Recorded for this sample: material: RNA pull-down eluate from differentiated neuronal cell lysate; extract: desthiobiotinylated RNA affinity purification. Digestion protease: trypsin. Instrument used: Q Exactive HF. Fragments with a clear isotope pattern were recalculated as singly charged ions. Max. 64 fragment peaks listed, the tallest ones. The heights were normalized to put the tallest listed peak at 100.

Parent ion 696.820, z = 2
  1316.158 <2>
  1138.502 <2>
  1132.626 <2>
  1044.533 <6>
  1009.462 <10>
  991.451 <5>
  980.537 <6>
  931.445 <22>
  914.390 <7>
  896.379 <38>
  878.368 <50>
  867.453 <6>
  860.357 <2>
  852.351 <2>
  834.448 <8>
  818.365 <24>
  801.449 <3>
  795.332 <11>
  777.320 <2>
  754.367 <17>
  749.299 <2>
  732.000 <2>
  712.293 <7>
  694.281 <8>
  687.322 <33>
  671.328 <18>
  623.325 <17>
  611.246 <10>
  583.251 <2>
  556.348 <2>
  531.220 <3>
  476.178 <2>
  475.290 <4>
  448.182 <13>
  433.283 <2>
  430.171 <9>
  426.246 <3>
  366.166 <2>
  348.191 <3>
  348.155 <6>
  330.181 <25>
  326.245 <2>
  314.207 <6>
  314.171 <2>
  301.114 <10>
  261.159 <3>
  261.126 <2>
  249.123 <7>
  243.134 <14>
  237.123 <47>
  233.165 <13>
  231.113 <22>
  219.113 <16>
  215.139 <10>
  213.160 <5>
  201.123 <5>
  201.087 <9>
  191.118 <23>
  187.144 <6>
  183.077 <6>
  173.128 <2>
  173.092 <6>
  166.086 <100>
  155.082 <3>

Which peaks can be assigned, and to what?
- y1, 166.086
- y2, 237.123
- b9-H2O, 896.379
- a2, 191.118
- b2, 219.113
- int. IE, 243.134
- b5, 448.182
- b8-H2O, 795.332
- int. TI, 215.139
- int. AGGD, 301.114
- b6, 611.246
- b10-H2O, 1009.462
- b5-H2O, 430.171
- int. EA, 201.087
- b7-H2O, 694.281
- b7, 712.293
- b9, 914.390
- int. EA-H2O, 183.077
- int. EA-CO, 173.092
- int. TI-CO, 187.144
- y3-H2O, 348.155
- a6, 583.251
- y3, 366.166
- b11-H2O, 1138.502
- int. IEA, 314.171

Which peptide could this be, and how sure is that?
1) FAGGDYTTTIEAF - confident